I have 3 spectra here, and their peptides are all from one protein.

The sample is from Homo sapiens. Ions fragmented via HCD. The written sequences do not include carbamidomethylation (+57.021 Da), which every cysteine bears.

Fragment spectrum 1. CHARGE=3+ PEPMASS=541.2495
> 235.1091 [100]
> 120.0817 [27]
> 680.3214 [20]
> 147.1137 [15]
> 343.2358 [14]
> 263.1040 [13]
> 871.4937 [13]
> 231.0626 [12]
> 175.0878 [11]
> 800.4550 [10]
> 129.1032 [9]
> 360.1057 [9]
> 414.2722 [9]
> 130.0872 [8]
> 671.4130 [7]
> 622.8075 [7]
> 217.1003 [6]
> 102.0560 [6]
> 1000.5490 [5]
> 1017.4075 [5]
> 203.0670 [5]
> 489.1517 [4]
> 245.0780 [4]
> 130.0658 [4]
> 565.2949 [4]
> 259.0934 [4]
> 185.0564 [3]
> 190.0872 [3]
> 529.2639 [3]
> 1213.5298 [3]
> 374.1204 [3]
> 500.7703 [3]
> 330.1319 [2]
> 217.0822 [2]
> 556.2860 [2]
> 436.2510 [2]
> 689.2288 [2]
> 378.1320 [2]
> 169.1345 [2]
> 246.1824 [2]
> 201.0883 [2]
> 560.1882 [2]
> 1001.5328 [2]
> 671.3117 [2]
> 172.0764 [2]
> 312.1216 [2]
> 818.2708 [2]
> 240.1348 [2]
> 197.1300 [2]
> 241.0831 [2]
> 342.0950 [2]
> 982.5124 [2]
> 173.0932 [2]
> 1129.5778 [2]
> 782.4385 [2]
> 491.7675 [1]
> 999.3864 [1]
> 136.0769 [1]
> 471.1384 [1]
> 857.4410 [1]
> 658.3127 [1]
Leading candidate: DFDDEEAEEKAPVK
Estimated probability: 0.99
Labelled peaks: {"147.1137": "y1", "246.1824": "y2", "343.2358": "y3", "414.2722": "y4", "671.4130": "y6", "800.4550": "y7", "871.4937": "y8", "436.2510": "y8(2+)", "500.7703": "y9(2+)", "1129.5778": "y10", "565.2949": "y10(2+)", "622.8075": "y11(2+)", "680.3214": "y12(2+)", "263.1040": "b2", "378.1320": "b3", "129.1032": "y1-H2O", "130.0872": "y1-NH3", "782.4385": "y7-H2O", "491.7675": "y9-H2O(2+)", "556.2860": "y10-H2O(2+)", "671.3117": "y12-H2O(2+)", "235.1091": "a2", "169.1345": "int PV-CO", "173.0932": "int EA-CO", "197.1300": "int PV", "201.0883": "int EA", "203.0670": "int DD-CO", "217.0822": "int DE-CO", "231.0626": "int DD", "241.0831": "int EE-H2O", "245.0780": "int DE", "259.0934": "int EE", "312.1216": "int EEA-H2O", "330.1319": "int EEA", "342.0950": "int DDE-H2O", "360.1057": "int DDE", "374.1204": "int DEE", "489.1517": "int DDEE", "102.0560": "imm. E", "120.0817": "imm. F"}

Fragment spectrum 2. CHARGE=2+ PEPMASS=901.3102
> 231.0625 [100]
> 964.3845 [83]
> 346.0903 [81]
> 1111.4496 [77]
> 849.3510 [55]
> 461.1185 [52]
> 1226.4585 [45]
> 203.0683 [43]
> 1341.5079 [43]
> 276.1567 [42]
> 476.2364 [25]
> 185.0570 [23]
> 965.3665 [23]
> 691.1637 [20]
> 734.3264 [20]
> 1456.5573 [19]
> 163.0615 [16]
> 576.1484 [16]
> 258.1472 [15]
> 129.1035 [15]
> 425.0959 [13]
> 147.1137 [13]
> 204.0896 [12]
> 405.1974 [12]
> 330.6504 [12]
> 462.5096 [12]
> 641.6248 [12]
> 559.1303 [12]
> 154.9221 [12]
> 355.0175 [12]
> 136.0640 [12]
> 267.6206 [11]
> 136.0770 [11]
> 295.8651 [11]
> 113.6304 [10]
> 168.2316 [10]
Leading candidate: DDDDDDFDDEEAEEK
Estimated probability: 0.99
Labelled peaks: {"147.1137": "y1", "276.1567": "y2", "405.1974": "y3", "476.2364": "y4", "734.3264": "y6", "849.3510": "y7", "964.3845": "y8", "1111.4496": "y9", "1341.5079": "y11", "231.0625": "b2", "346.0903": "b3", "461.1185": "b4", "576.1484": "b5", "691.1637": "b6", "129.1035": "y1-H2O", "258.1472": "y2-H2O", "203.0683": "a2"}

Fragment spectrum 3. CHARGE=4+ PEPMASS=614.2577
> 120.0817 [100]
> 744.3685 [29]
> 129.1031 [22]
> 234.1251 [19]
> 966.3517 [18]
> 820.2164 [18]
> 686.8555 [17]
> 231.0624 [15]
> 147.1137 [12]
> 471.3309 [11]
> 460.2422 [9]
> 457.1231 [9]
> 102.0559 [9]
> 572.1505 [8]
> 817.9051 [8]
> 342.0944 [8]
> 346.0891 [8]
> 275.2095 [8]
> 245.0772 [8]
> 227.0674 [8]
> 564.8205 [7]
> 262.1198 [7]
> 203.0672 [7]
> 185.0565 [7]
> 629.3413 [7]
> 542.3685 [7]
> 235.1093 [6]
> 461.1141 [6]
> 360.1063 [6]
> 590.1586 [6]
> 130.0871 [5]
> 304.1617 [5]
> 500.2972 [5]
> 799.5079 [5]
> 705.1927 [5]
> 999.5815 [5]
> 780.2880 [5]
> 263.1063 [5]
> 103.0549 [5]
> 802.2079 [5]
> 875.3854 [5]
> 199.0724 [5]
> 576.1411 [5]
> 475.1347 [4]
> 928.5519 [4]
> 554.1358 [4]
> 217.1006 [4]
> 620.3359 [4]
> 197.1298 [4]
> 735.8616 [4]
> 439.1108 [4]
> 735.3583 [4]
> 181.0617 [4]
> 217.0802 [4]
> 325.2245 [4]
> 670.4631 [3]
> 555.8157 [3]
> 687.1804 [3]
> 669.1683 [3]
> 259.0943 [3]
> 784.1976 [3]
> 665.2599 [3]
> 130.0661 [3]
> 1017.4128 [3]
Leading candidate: EDDDDDDFDDEEAEEKAPVKK
Estimated probability: 0.99
Labelled peaks: {"147.1137": "y1", "275.2095": "y2", "471.3309": "y4", "542.3685": "y5", "670.4631": "y6", "799.5079": "y7", "928.5519": "y8", "999.5815": "y9", "500.2972": "y9(2+)", "564.8205": "y10(2+)", "629.3413": "y11(2+)", "686.8555": "y12(2+)", "744.3685": "y13(2+)", "817.9051": "y14(2+)", "245.0772": "b2", "360.1063": "b3", "475.1347": "b4", "590.1586": "b5", "705.1927": "b6", "820.2164": "b7", "129.1031": "y1-H2O", "130.0871": "y1-NH3", "555.8157": "y10-H2O(2+)", "620.3359": "y11-H2O(2+)", "735.3583": "y13-H2O(2+)", "735.8616": "y13-NH3(2+)", "227.0674": "b2-H2O", "342.0944": "b3-H2O", "457.1231": "b4-H2O", "572.1505": "b5-H2O", "687.1804": "b6-H2O", "802.2079": "b7-H2O", "102.0559": "a1", "217.0802": "a2", "197.1298": "int PV", "203.0672": "int DD-CO", "231.0624": "int DD", "235.1093": "int DF-CO", "259.0943": "int EE", "263.1063": "int DF", "325.2245": "int PVK", "346.0891": "int DDD", "461.1141": "int DDDD", "120.0817": "imm. F"}

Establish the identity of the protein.
Nucleophosmin (NPM1, P06748).

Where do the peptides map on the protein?
EDDDDDDFDDEEAEEKAPVKK (174-194), DDDDDDFDDEEAEEK (175-189), DFDDEEAEEKAPVK (180-193).

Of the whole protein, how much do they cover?
7% of the protein: 21 of 294 residues.